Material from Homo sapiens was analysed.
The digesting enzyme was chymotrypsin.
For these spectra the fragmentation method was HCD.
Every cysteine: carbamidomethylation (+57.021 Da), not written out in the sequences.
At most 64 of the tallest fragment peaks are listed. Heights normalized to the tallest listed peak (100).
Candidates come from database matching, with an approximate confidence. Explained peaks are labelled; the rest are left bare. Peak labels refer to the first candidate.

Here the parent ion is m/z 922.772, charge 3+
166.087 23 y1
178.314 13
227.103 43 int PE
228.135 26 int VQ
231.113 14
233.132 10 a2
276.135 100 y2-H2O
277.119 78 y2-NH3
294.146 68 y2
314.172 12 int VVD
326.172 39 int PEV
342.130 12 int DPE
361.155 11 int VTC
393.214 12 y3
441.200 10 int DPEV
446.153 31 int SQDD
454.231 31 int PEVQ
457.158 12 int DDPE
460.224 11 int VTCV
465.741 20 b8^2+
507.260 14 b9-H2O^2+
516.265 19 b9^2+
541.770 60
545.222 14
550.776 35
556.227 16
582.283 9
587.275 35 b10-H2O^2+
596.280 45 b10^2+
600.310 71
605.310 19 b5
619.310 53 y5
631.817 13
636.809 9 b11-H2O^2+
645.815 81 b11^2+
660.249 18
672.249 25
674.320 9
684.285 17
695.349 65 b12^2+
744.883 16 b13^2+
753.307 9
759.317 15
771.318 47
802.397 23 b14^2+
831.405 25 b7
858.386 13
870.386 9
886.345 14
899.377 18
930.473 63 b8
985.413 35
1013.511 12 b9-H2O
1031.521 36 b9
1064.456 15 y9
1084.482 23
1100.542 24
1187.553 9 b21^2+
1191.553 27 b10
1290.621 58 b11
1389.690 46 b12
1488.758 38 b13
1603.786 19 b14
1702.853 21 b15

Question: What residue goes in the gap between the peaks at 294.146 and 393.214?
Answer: For a gap of 99.068, the match is valine (V), with residue mass 99.068.

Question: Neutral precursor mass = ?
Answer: Result 2765.294 Da; calc: (m/z − 1.00728) × 3.

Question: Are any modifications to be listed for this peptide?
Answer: Yes - oxidation on M1.

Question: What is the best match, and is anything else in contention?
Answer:
- M(+15.99)ISRTPEVTCVVVDVSQDDPEVQF	firm

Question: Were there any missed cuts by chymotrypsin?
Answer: No site was missed.

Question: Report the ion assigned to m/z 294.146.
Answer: m/z 294.146 is assigned as y2, that is, the last 2 residues (QF), charge 1+.

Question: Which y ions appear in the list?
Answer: y1, y2, y3, y5 and y9.